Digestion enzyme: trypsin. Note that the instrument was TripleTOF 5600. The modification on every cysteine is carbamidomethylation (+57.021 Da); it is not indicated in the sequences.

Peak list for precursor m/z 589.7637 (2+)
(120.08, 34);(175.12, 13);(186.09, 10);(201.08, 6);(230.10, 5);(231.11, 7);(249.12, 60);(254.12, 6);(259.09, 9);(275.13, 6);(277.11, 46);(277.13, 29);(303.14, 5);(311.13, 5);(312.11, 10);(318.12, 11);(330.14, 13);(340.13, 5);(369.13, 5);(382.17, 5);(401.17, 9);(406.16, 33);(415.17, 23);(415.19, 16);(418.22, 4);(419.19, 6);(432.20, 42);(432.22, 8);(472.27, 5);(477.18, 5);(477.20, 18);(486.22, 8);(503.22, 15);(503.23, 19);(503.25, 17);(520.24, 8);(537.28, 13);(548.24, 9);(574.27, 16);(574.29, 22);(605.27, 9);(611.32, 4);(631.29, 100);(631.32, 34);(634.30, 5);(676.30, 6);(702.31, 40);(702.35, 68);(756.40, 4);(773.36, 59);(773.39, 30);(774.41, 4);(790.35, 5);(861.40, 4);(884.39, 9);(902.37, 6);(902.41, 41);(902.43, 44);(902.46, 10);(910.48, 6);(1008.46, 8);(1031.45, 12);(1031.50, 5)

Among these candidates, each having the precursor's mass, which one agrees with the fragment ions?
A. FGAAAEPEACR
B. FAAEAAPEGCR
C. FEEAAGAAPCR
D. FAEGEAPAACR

Candidate C. Matches (b and y ions) = 4 for A, 3 for B, 14 for C and 6 for D.

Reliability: 99%
Fragment assignments: 631.29 y6 | 702.35 y7 | 249.12 a2 | 773.36 y8 | 432.20 y3 | 902.41 y9 | 120.08 Imm-F | 406.16 b3 | 415.17 y3-NH3 | 503.23 y4 | 477.20 b4 | 574.27 y5 | 175.12 y1 | 1031.45 y10 | 318.12 y2-NH3 | 605.27 b6 | 548.24 b5 | 884.39 y9-H2O | 486.22 y4-NH3 | 520.24 a5 | 201.08 int(EA) | 676.30 b7